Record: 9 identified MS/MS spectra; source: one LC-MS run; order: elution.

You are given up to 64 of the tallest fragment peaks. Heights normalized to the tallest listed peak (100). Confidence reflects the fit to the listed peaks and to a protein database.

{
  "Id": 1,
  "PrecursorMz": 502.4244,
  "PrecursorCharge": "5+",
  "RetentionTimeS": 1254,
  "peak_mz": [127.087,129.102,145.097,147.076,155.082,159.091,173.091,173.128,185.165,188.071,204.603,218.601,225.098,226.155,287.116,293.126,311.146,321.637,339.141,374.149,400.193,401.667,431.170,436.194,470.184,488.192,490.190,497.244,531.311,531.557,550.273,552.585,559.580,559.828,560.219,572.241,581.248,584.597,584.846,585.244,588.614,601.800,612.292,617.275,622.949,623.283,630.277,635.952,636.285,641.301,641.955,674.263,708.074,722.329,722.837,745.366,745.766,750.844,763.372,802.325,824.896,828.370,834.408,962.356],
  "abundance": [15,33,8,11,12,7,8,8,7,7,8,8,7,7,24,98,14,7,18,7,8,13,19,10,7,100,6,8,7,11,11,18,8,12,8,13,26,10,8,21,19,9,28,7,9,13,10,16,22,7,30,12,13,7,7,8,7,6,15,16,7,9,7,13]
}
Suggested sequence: RNEC[Carbamidomethyl]NQC[Carbamidomethyl]KAPKPDGPGGGPGGSHM (99%)
Mods: carbamidomethylation on C4 and carbamidomethylation on C7
Calculated mass: 2507.0852 Da
Matched intensity: 58%
From protein: RNA-binding protein FUS (FUS, P35637)
Residues: 441-464
Cleavage: one end was not made by the enzyme
Peak assignments: int GP-CO (127.087), int GP (155.082), int SH (225.098), int PK (226.155), y2 (287.116), y6++ (293.126), y7++ (321.637), int GGSH (339.141), y3 (374.149), b3 (400.193), b6++ (401.667), y4 (431.170), int PGGSH (436.194), y5-H2O (470.184), y5 (488.192), b14+++ (552.585), b4 (560.219), b9-H2O++ (572.241), b9++ (581.248), y6 (585.244), y14-NH3++ (617.275), b17+++ (622.949), b17+++ iso1 (623.283), b18+++ (641.955), b5 (674.263), b6 (802.325), b14++ (828.370), b7 (962.356)

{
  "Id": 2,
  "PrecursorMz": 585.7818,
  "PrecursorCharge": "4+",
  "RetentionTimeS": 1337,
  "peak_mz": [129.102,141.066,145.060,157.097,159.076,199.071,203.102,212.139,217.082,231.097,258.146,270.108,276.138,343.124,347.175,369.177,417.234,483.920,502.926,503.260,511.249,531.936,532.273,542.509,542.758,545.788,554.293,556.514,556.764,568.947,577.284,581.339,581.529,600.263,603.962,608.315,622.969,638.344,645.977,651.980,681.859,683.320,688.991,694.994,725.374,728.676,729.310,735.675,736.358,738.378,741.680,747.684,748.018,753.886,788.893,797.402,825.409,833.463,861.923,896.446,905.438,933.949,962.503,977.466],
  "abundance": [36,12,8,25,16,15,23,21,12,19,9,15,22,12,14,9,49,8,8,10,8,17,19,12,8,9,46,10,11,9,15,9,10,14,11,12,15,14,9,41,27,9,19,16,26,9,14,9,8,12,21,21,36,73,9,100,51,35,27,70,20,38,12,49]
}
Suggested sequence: VGTESGSESGSSNAKEPKTRAGGF (99%)
Mods: none
Calculated mass: 2339.0989 Da
Matched intensity: 68%
From protein: Small ribosomal subunit protein bS1m (MRPS28, Q9Y2Q9)
Residues: 29-52
Cleavage: one end was not made by the enzyme
Peak assignments: a2 (129.102), int GT-H2O (141.066), int SG (145.060), b2 (157.097), int GT (159.076), int ES-H2O (199.071), int TE-CO (203.102), int ES (217.082), int TE (231.097), b3 (258.146), b4-H2O (369.177), y8++ (417.234), y14+++ (483.920), y15+++ (502.926), y15+++ iso1 (503.260), y16+++ (531.936), y16+++ iso1 (532.273), parent-NH3++++ (581.529), b7-H2O (600.263), y18+++ (603.962), y6 (608.315), y19+++ (622.969), y12++ (638.344), y20+++ (651.980), y13++ (681.859), y21+++ (694.994), y14++ (725.374), y22+++ (728.676), b8-H2O (729.310), y23+++ (747.684), y23+++ iso1 (748.018), y15++ (753.886), y16-NH3++ (788.893), y16++ (797.402), y8 (833.463), y17++ (861.923), y18++ (905.438), y19++ (933.949), y9 (962.503), y20++ (977.466)

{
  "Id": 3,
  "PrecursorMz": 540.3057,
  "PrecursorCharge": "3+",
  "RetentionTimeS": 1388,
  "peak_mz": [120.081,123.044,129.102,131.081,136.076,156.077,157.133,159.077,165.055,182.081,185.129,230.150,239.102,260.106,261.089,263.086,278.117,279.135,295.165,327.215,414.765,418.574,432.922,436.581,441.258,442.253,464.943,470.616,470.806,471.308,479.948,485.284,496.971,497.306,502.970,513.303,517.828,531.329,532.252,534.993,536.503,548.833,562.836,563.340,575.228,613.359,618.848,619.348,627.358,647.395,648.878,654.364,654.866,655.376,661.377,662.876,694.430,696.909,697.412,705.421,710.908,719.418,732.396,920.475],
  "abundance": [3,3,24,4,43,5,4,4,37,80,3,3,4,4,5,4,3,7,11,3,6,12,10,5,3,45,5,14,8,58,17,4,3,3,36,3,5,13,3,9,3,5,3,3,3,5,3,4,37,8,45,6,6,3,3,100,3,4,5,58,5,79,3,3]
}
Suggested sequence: RAKEKRQQVEALY (99%)
Mods: none
Calculated mass: 1617.8951 Da
Matched intensity: 43%
From protein: Small ribosomal subunit protein uS2m (MRPS2, Q9Y399)
Residues: 259-271
Cleavage: one end was not made by the enzyme
Peak assignments: imm Y (136.076), int AL-CO (157.133), y1 (182.081), int AL (185.129), y2 (295.165), b4 (485.284), b8++ (513.303), b9++ (562.836), b9++ iso1 (563.340), b10-NH3++ (618.848), b10-NH3++ iso1 (619.348), b10++ (627.358), b11-NH3++ (654.364), b11-NH3++ iso1 (654.866), b11++ (662.876), b12-NH3++ (710.908), b12++ (719.418)

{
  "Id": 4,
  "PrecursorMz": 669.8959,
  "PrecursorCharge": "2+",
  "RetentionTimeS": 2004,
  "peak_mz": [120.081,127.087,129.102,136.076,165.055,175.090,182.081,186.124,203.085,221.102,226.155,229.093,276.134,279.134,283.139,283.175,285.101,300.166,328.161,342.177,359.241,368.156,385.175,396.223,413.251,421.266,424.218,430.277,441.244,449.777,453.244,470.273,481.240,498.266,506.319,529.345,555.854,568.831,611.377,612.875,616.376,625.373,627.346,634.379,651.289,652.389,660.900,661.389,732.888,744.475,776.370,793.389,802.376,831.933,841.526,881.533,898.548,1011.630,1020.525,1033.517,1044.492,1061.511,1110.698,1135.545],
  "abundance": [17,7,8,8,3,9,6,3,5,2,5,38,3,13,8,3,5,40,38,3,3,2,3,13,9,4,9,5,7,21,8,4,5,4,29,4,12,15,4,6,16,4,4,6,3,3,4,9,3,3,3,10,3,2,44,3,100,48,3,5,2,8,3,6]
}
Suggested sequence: GGNVLGPKSVARIA (99%)
Mods: none
Calculated mass: 1337.7779 Da
Matched intensity: 71%
From protein: Large ribosomal subunit protein eL8 (RPL7A, P62424)
Residues: 238-251
Cleavage: one end was not made by the enzyme
Peak assignments: int PK (226.155), b3 (229.093), int GPK (283.175), a4 (300.166), b4 (328.161), y3 (359.241), y4-NH3 (413.251), y8++ (421.266), b5-NH3 (424.218), y4 (430.277), b5 (441.244), y9++ (449.777), a6 (470.273), b6-NH3 (481.240), b6 (498.266), y10++ (506.319), y5 (529.345), y11++ (555.854), b12++ (568.831), y12++ (612.875), y6 (616.376), b13++ (625.373), parent-NH3++ (661.389), y7 (744.475), y8 (841.526), y9 (898.548), y10 (1011.630), y11 (1110.698)

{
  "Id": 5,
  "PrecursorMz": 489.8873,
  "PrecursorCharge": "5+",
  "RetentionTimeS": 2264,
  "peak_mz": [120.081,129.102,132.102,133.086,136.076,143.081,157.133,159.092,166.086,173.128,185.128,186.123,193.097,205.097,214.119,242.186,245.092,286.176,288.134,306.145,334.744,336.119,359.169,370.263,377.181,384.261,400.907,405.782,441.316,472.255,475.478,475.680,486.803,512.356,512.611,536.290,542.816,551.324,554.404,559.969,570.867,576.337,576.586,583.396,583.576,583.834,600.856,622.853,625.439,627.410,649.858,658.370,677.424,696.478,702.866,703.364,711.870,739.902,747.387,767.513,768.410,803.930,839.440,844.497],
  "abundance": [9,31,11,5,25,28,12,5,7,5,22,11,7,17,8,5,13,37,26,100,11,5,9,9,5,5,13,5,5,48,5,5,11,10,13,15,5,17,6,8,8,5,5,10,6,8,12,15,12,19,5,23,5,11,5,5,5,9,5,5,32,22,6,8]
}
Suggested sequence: AALKKALAAAGYDVEKNNSRIKL isolated at M+1 (99%)
Mods: none
Calculated mass: 2443.3911 Da
Matched intensity: 40%
Peak assignments: y1 (132.102), imm Y (136.076), b2 (143.081), int AAA (214.119), y2-H2O (242.186), int GYD (336.119), b4 (384.261), y10+++ (400.907), int ALKK (441.316), y22^5 (475.478), y22^5 iso1 (475.680), y8++ (486.803), b5 (512.356), y13+++ (512.611), y14+++ (536.290), y9++ (551.324), y15+++ (559.969), b6 (583.396), y10++ (600.856), b13++ (622.853), y11-NH3++ (649.858), y11++ (658.370), b7 (696.478), y12++ (739.902), b8 (767.513), y13++ (768.410), y14++ (803.930), y7 (844.497)

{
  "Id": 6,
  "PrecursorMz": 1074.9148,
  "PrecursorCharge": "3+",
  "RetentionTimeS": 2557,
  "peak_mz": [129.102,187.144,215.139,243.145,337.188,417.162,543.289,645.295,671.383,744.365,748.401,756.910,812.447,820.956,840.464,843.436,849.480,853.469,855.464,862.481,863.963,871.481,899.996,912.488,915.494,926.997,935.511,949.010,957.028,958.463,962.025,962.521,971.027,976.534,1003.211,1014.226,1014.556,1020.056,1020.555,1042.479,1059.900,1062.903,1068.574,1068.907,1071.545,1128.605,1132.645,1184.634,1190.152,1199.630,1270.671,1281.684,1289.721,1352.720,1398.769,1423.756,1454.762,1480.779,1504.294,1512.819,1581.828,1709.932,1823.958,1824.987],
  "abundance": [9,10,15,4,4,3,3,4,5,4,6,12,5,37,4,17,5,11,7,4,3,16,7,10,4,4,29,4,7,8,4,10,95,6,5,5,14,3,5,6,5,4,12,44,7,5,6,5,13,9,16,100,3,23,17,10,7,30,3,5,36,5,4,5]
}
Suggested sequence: TLVSEQTRVNAAKNKTGAAPIIDVVRSGYY isolated at M+1 (99%)
Mods: none
Calculated mass: 3220.7204 Da
Matched intensity: 87%
From protein: Large ribosomal subunit protein uL15 (RPL27A, P46776)
Residues: 80-109
Peak assignments: a2 (187.144), b2 (215.139), int KN (243.145), y5 (645.295), y6 (744.365), b14-NH3++ (748.401), b14++ (756.910), b15-NH3++ (812.447), b15++ (820.956), y7 (843.436), y16++ (855.464), b16-H2O++ (862.481), b16++ (871.481), b17++ (899.996), y17++ (912.488), b8 (915.494), b18-NH3++ (926.997), b18++ (935.511), y8 (958.463), b19-H2O++ (962.025), b19-NH3++ (962.521), b19++ (971.027), y18++ (976.534), b9 (1014.556), parent-H2O+++ (1068.574), parent-NH3+++ (1068.907), y9 (1071.545), b10 (1128.605), b22++ (1132.645), y10 (1184.634), b23++ (1190.152), b11 (1199.630), b12 (1270.671), y11 (1281.684), y12 (1352.720), b13 (1398.769), y13 (1423.756), y27++ (1454.762), y14 (1480.779), y28++ (1504.294), b14 (1512.819), y15 (1581.828), y16 (1709.932), y17 (1823.958)

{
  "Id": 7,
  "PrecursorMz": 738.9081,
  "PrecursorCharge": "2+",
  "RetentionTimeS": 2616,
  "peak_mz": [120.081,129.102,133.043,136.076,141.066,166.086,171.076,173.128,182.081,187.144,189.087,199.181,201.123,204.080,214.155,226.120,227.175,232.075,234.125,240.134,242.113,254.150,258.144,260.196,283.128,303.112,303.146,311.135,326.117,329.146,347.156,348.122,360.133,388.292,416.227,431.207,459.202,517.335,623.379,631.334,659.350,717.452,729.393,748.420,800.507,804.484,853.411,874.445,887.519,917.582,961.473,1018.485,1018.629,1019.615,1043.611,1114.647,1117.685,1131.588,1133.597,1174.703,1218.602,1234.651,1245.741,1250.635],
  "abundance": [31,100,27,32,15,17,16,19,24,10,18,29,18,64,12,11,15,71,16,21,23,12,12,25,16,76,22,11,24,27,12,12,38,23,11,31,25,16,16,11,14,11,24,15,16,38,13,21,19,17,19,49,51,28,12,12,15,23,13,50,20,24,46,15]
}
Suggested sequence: C[Carbamidomethyl]AAGVTISSIEKKL (99%)
Mods: carbamidomethylation on C1
Calculated mass: 1475.8018 Da
Matched intensity: 38%
From protein: Pyrroline-5-carboxylate reductase 1, mitochondrial (PYCR1, P32322)
Residues: 95-108
Cleavage: one end was not made by the enzyme
Peak assignments: a1 (133.043), a2 (204.080), b2 (232.075), int GVT-H2O (240.134), int GVT (258.144), y2 (260.196), b3 (303.112), b4 (360.133), y3 (388.292), a5 (431.207), b5 (459.202), y4 (517.335), y12++ (623.379), y6 (717.452), y7 (804.484), y10 (1117.685), y11 (1174.703), y12 (1245.741)

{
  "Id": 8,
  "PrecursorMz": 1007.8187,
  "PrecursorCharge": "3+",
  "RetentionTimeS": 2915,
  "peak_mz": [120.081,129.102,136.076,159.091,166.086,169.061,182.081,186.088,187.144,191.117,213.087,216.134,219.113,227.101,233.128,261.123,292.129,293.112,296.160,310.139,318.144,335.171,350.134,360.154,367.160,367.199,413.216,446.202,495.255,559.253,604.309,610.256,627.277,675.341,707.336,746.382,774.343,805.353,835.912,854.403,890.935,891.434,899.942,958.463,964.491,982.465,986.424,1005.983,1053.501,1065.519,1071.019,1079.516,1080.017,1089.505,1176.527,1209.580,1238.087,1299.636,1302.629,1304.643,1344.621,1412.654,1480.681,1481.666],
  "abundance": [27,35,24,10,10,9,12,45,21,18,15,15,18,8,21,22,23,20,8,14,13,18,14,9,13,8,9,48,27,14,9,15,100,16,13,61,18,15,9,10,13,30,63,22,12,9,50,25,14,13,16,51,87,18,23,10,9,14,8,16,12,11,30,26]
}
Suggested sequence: AFPPPPSQAAPDM[Oxidation]SKPPTAQPDFPYGQY isolated at M+3 (85%)
Mods: oxidation on M13
Calculated mass: 3017.3906 Da
Matched intensity: 40%
From protein: DAZ-associated protein 1 (DAZAP1, Q96EP5)
Residues: 322-349
Peak assignments: imm F (120.081), imm Y (136.076), y1 (182.081), a2 (191.117), b2 (219.113), y2-H2O (292.129), y2-NH3 (293.112), int PPT (296.160), y2 (310.139), int PYG (318.144), y3-NH3 (350.134), int PDF (360.154), y3 (367.160), int PPTA (367.199), b4 (413.216), int PYGQ (446.202), int PPTAQ (495.255), int PPPPSQ (604.309), y5-NH3 (610.256), y5 (627.277), y6 (774.343), b10 (964.491), y8 (986.424), b21++ (1065.519), y13 (1480.681)

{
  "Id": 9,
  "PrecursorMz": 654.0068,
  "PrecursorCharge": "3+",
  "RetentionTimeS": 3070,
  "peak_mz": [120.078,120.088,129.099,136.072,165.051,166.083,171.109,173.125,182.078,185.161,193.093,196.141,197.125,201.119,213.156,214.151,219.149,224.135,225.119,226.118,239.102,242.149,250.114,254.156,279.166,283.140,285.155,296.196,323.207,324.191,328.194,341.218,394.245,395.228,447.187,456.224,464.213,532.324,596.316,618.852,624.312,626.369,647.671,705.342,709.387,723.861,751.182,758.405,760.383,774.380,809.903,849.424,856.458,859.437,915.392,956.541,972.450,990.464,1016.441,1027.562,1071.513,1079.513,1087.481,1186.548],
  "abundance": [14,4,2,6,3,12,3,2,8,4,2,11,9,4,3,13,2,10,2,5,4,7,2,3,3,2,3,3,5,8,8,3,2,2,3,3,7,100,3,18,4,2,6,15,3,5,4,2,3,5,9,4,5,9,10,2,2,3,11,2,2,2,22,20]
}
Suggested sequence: QLVATGAVRDWDDPRLF isolated at M+1 (90%)
Mods: none
Calculated mass: 1958.0010 Da
Matched intensity: 41%
From protein: Glutamine--tRNA ligase (QARS1, P47897)
Residues: 501-517
Peak assignments: b2-H2O (224.135), b2 (242.149), y2 (279.166), b3-H2O (323.207), b3-NH3 (324.191), b3 (341.218), b4-H2O (394.245), b4-NH3 (395.228), y4 (532.324), parent-H2O+++ (647.671), b13-H2O++ (705.342), y12++ (723.861), y13++ (774.380), y14++ (809.903), y15++ (859.437)

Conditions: Taxon: Homo sapiens. Cleavage enzyme: chymotrypsin. Instrument: Q Exactive, HCD.